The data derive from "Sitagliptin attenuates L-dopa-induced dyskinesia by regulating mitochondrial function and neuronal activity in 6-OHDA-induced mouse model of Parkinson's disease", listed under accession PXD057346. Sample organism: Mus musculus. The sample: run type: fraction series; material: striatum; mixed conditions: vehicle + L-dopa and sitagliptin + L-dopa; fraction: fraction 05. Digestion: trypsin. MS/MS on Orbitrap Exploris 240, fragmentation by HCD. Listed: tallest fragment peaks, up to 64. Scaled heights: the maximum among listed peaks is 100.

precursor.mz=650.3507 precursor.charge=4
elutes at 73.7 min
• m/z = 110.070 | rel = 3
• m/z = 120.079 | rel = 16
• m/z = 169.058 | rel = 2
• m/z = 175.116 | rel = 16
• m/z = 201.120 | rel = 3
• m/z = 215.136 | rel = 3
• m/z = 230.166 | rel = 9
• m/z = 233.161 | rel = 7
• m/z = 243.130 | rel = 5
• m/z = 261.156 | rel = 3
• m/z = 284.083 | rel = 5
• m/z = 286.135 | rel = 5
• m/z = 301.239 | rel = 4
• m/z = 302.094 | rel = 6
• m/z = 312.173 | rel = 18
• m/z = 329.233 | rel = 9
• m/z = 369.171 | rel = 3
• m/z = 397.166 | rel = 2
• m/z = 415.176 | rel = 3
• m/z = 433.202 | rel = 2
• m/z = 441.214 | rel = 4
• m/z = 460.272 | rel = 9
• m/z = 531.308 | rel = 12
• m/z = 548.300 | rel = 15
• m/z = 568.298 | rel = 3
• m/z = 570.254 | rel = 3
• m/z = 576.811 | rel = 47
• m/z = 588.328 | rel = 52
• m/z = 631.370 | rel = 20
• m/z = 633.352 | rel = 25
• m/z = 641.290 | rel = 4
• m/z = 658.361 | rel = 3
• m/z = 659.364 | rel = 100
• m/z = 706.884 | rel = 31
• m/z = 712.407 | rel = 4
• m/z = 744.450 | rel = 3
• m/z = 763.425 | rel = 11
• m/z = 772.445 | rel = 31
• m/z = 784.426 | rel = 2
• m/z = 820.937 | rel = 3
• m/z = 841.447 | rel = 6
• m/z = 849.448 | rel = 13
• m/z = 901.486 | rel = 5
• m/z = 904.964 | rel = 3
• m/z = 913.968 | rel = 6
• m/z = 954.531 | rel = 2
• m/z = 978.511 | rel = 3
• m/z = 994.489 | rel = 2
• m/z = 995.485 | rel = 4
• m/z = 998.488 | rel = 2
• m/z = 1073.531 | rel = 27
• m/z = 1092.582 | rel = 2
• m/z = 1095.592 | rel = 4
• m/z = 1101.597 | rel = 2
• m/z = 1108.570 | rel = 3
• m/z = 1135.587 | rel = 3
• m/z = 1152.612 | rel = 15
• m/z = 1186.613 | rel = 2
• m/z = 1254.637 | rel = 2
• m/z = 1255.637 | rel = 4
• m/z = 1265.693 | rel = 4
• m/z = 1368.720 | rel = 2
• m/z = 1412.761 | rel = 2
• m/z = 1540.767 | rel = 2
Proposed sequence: [+229.1629]-VMAGALEGDLFIGPK[+229.1629]AEEHR [possible, 50%]; else [+229.1629]-VMAGALEGDIFIGPK[+229.1629]AEEHR [possible, 50%]
Measured neutral mass: 2597.374 Da
Fragment ions for the leading candidate: 110.070: immonium H, 120.079: immonium F, 175.116: y1, 215.136: int LE-CO, 230.166: whole tag, 233.161: int LF-CO, 243.130: int LE, 261.156: int LF, 284.083: int EGD-H2O, 286.135: int GDL, 301.239: a1, 302.094: int EGD, 312.173: y2, 329.233: b1, 415.176: int LEGD, 433.202: int GDLF, 441.214: y3, 460.272: b2, 531.308: b3, 548.300: y7++, 568.298: y8-NH3++, 570.254: y4, 576.811: y8++, 588.328: b4, 631.370: a5, 633.352: y9++, 641.290: y5, 659.364: b5, 706.884: y10++, 744.450: a6, 763.425: y11++, 772.445: b6, 784.426: int PK[+229.1629]AEE, 820.937: y12++, 849.448: y13++, 901.486: b7, 904.964: y14-H2O++, 913.968: y14++, 1073.531: b9, 1095.592: y7, 1152.612: y8, 1186.613: b10, 1265.693: y9, 1412.761: y10